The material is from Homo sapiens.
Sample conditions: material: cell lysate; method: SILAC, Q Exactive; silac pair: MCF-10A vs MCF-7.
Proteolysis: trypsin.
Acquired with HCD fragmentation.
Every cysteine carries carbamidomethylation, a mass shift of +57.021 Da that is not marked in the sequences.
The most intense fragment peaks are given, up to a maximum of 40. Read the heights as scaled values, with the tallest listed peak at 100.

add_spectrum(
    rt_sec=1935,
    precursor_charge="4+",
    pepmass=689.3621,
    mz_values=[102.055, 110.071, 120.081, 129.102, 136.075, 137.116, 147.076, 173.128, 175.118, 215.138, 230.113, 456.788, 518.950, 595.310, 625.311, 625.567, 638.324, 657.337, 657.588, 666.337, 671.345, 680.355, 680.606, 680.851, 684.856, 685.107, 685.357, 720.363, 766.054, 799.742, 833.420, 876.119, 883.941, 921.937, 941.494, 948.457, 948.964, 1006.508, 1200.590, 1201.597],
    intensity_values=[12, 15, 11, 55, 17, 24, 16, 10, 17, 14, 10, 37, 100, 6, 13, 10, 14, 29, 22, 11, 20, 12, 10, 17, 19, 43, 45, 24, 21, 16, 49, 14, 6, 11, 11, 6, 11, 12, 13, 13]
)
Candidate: KKTTHFVEGGDAGNREDQINRLIR
ID confidence: 90%
Mods: none | Error: -4.7 ppm | Bonds covered: 11 of 23 | Organism: Homo sapiens | Precursor neutral mass: 2753.419 Da
What each peak is: imm(E) at 102.055, imm(H) at 110.071, imm(F) at 120.081, b2++ at 129.102, y1 at 175.118, y7++ at 456.788, y13+++ at 518.950, y16+++ at 595.310, y17+++ at 638.324, y23++++ at 657.337, y23++++ isotope at 657.588, y18+++ at 671.345, precursor-H2O++++ at 684.856, precursor-NH3++++ at 685.107, precursor-NH3++++ isotope at 685.357, y19+++ at 720.363, y20+++ at 766.054, y21+++ at 799.742, y22+++ at 833.420, y23+++ at 876.119, y16-NH3++ at 883.941, b17++ at 921.937, y17-NH3++ at 948.457, y17-NH3++ isotope at 948.964, y18++ at 1006.508, b11 at 1200.590, b11 isotope at 1201.597